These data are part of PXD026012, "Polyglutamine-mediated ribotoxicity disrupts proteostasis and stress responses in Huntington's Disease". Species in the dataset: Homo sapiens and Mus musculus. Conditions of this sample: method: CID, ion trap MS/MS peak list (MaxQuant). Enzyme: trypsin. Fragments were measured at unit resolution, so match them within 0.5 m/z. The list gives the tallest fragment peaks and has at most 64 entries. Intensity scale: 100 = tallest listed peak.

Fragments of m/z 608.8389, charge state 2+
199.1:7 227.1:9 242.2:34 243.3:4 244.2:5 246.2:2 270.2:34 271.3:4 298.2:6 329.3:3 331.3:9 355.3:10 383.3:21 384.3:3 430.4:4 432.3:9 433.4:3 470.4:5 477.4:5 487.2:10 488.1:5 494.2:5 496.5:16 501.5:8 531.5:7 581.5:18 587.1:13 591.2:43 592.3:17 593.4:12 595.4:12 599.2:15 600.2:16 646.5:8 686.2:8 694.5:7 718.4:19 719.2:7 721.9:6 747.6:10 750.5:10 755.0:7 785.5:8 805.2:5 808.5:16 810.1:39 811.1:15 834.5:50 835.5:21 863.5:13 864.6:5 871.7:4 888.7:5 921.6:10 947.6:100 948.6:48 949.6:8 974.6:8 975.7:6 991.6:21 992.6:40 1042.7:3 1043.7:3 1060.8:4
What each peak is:
ion	m/z
y2	246.2
y3	432.3
y4	531.5
y5	646.5
y6	747.6
y7	834.5
y8	947.6
y9	1060.8
b2	270.2
b3	383.3
b4	470.4
b7	785.5
a2	242.2
a3	355.3
p-18^2	600.2
b3 13C	384.3
y3 13C	433.4
y7 13C	835.5
y8 13C	948.6
First choice: [Carbamidomethyl]-VLISTDVWAR
Confidence: 70%
Also possible: another sequence or form - 30%